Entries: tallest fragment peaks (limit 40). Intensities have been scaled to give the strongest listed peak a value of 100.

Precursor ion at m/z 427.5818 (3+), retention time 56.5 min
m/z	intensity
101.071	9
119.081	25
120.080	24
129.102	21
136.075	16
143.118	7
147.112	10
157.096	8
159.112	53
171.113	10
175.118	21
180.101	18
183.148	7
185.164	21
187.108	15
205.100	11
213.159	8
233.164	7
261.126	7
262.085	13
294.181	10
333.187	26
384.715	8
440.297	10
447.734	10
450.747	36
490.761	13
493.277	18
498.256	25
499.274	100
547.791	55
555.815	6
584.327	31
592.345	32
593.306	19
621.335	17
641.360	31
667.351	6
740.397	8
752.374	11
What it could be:
1. IGIPPLTEERR | good, 95%
Molecular formula: C56H97N17O17
Theoretical neutral mass: 1279.7248 Da
Precursor mass error: -1.0 ppm
Intensity explained: 32%
Cleavages seen: 5 of 10
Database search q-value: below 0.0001
Measured neutral mass: 1279.724 Da
Peak assignments: [(143.118, "a2"), (171.113, "b2"), (175.118, "y1"), (333.187, "y8+++"), (450.747, "y7++"), (490.761, "y8-NH3++"), (499.274, "y8++"), (555.815, "y9++"), (584.327, "y10++")]

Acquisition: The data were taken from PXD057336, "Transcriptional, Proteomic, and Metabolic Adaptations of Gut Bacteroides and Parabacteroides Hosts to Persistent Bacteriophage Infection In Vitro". Protease for the digest: trypsin. Measured on Orbitrap Exploris 480 (HCD).